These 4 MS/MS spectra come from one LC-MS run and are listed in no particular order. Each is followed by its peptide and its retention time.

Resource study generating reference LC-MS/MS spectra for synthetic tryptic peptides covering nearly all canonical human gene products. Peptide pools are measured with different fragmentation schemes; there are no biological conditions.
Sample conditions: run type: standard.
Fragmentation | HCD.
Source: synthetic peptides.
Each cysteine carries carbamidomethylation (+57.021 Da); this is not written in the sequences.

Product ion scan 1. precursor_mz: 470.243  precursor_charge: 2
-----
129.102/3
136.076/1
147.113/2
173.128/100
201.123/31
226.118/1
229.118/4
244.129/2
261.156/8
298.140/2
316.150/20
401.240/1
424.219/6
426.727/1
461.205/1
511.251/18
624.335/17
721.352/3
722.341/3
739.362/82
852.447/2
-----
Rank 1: SLDLSYNK, very high
Annotation: y1-H2O 129.102; immonium Y 136.076; y1 147.113; a2 173.128; b2 201.123; internal LD 229.118; y2-NH3 244.129; y2 261.156; b3-H2O 298.140; b3 316.150; y3 424.219; y7^2 426.727; y4 511.251; y5 624.335; y6-H2O 721.352; y6-NH3 722.341; y6 739.362; y7 852.447
RT (min): 28.7

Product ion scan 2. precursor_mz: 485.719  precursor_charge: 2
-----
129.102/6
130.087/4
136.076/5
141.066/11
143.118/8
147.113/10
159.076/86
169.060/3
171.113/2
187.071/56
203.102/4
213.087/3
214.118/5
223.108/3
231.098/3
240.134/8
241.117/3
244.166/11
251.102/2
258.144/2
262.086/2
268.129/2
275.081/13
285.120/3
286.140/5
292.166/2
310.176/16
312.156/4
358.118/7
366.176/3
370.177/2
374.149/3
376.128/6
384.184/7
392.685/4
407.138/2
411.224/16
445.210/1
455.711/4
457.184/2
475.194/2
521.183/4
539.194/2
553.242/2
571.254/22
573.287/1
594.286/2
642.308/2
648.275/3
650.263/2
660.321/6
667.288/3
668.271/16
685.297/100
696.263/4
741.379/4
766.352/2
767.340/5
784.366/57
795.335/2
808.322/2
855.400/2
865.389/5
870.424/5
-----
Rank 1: DAVNCTYK, very high
Annotation: y1-H2O 129.102; y1-NH3 130.087; immonium Y 136.076; internal AV-CO 143.118; y1 147.113; a2 159.076; b2-H2O 169.060; internal AV 171.113; b2 187.071; internal VN 214.118; a3 258.144; internal CT 262.086; b3-H2O 268.129; internal NC 275.081; b3 286.140; y2-H2O 292.166; y2 310.176; internal NCT-H2O 358.118; internal VNC 374.149; internal NCT 376.128; y6^2 392.685; y3 411.224; internal VNCT 475.194; internal NCTY 539.194; y4-H2O 553.242; y4 571.254; y5-H2O 667.288; y5-NH3 668.271; y5 685.297; y6-H2O 766.352; y6-NH3 767.340; y6 784.366; y7 855.400
RT (min): 16.2

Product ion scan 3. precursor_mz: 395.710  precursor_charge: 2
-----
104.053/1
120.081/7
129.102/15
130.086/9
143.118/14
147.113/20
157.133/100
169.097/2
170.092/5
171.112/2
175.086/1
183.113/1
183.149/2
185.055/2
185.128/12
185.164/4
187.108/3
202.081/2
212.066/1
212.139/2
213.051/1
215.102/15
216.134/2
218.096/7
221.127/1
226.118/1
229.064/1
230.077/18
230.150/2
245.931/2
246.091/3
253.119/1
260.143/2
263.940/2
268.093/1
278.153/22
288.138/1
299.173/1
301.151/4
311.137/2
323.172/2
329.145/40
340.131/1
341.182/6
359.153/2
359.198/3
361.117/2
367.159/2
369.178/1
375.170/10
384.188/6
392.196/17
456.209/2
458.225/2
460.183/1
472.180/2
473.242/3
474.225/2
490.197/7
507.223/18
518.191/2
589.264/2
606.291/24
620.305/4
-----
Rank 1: AIVDNMK, very high
Annotation: immonium M 104.053; y1-H2O 129.102; y1-NH3 130.086; y1 147.113; a2 157.133; b2 185.128; internal VD-CO 187.108; internal DN-CO 202.081; internal VD 215.102; internal NM-CO 218.096; internal DN 230.077; internal NM 246.091; y2-H2O 260.143; y2 278.153; internal VDN 329.145; internal DNM 361.117; y3-NH3 375.170; y3 392.196; internal VDNM 460.183; y4-NH3 490.197; y4 507.223; y5-NH3 589.264; y5 606.291
RT (min): 22.2

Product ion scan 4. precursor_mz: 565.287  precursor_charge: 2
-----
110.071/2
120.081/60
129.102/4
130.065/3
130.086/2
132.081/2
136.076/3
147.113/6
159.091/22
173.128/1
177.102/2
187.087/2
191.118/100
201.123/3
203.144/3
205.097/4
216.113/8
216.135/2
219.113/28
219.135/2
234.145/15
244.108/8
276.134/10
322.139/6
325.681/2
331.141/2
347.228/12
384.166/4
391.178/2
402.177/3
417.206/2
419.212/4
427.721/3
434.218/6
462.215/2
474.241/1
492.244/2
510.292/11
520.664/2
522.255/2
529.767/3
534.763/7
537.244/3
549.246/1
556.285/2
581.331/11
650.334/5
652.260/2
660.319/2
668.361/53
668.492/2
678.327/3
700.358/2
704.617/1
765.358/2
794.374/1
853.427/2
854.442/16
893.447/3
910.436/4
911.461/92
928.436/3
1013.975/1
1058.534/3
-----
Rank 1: AFGWSAYLSK, very high
Annotation: immonium F 120.081; y1-H2O 129.102; y1-NH3 130.086; immonium Y 136.076; y1 147.113; immonium W 159.091; internal LS-CO 173.128; internal FG-CO 177.102; a2 191.118; internal LS 201.123; internal FG 205.097; internal GW-CO 216.113; y2-H2O 216.135; b2 219.113; y2 234.145; internal GW 244.108; b3 276.134; internal SAY 322.139; y6-H2O^2 325.681; internal GWS 331.141; y3 347.228; internal FGW 391.178; internal GWSA 402.177; y7-NH3^2 419.212; y7^2 427.721; a4 434.218; b4 462.215; y4 510.292; y9^2 529.767; b5 549.246; parent-H2O^2 556.285; y5 581.331; y6 668.361; y7 854.442; y8-H2O 893.447; y8 911.461; y9 1058.534
RT (min): 44.2